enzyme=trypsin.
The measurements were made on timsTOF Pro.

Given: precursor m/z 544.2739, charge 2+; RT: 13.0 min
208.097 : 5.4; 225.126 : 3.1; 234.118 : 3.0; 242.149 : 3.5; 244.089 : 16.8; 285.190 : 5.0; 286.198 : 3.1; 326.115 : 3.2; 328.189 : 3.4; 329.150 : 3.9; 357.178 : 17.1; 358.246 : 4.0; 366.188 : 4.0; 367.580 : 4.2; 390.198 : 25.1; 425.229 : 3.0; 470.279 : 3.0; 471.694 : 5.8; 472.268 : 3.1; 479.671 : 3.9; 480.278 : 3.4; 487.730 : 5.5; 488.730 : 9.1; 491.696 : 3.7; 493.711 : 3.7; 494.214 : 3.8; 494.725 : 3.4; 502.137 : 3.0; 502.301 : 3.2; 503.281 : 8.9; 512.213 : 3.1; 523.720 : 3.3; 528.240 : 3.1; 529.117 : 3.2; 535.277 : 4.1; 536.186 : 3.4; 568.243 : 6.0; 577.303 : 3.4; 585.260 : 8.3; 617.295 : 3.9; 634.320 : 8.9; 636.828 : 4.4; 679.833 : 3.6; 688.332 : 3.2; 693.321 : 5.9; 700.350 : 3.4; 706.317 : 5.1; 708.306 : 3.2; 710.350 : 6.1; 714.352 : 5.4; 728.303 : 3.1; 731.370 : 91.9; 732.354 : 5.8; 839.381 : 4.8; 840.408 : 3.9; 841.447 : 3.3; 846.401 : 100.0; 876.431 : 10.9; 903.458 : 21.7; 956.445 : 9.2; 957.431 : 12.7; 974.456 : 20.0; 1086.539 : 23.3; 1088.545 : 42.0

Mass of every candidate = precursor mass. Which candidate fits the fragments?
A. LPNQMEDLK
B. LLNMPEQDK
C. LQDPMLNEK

C
Matches (b and y ions) = 2 for A, 4 for B and 11 for C.

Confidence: almost certain
Marked peaks: y3 = 390.198; y4 = 503.281; y5 = 634.320; y6 = 731.370; y6++ = 366.188; y7 = 846.401; y8 = 974.456; y8++ = 487.730; b2 = 242.149; b3 = 357.178; b5 = 585.260; y5-NH3 = 617.295; y6-NH3 = 714.352; y8-H2O = 956.445; y8-NH3 = 957.431; b2-NH3 = 225.126; b5-NH3 = 568.243; p-H2O++ = 535.277